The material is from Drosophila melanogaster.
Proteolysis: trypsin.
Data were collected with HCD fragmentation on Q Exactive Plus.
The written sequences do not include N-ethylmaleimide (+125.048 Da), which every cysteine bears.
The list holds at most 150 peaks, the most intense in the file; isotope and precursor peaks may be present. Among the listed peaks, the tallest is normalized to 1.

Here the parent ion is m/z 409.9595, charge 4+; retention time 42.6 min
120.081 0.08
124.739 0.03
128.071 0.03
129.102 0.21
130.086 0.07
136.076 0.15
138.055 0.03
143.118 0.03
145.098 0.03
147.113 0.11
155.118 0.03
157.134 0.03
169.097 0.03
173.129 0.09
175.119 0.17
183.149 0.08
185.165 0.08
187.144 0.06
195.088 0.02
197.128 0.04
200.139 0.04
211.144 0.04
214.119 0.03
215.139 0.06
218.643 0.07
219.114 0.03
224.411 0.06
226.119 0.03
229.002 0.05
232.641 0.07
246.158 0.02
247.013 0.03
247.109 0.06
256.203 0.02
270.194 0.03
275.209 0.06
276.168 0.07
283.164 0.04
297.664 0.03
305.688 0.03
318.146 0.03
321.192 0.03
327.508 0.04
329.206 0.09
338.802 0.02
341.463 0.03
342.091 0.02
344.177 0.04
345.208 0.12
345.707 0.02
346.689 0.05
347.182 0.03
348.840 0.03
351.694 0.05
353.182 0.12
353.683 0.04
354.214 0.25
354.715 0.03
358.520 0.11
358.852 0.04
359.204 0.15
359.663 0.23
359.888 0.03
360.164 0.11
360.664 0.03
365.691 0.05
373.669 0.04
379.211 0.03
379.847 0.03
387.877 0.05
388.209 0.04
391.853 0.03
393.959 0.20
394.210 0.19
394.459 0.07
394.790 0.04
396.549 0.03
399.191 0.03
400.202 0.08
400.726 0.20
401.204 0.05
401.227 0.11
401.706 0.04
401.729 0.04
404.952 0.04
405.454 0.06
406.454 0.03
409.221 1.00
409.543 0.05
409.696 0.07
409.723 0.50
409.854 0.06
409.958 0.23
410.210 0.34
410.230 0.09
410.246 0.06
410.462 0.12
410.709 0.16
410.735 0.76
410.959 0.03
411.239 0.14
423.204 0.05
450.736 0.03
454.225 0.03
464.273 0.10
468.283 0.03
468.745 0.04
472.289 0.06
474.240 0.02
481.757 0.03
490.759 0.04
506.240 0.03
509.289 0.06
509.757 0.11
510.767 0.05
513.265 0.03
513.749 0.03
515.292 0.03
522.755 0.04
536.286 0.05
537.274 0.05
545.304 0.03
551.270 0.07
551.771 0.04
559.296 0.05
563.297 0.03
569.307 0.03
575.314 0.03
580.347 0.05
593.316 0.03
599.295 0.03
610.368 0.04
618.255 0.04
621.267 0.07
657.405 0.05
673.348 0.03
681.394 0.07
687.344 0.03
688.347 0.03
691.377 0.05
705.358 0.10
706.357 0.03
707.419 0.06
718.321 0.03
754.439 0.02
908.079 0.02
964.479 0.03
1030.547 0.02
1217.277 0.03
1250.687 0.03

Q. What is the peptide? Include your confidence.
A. RLGHEHSFHIM[Oxidation]TR, probability 99%

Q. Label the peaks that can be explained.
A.
immonium F	120.081
y_1	175.119
b_4++	232.641
b_2	270.194
y_2	276.168
y_8+++	348.840
y_3-CH4SO	359.204
b_6++	365.691
y_9+++	391.853
p-CH4SO++++	393.959
p-CH4SO++++ iso1	394.210
p-CH4SO++++ iso2	394.459
b_7-H2O++	400.202
p-H2O++++	405.454
p++++	409.958
p++++ iso1	410.210
p++++ iso2	410.462
p++++ iso3	410.709
y_3	423.204
y_7++	454.225
b_4	464.273
y_4-CH4SO	472.289
y_8-CH4SO++	490.759
y_8-H2O++	513.749
y_8++	522.755
y_4	536.286
b_9++	551.270
b_9++ iso1	551.771
b_5-H2O	575.314
b_5	593.316
b_10-NH3++	599.295
y_5	673.348
b_8	964.479

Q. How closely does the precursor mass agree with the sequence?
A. The error is +2.2 ppm relative to the theoretical m/z of 409.9586.

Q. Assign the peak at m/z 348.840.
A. The signal at m/z 348.840 is annotated y_8+++: the last 8 residues (HSFHIMTR), charge 3+.

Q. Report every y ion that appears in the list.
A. y1, y2, y3, y4, y5, y7, y8 and y9.

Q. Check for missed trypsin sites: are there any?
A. 1 (after R1).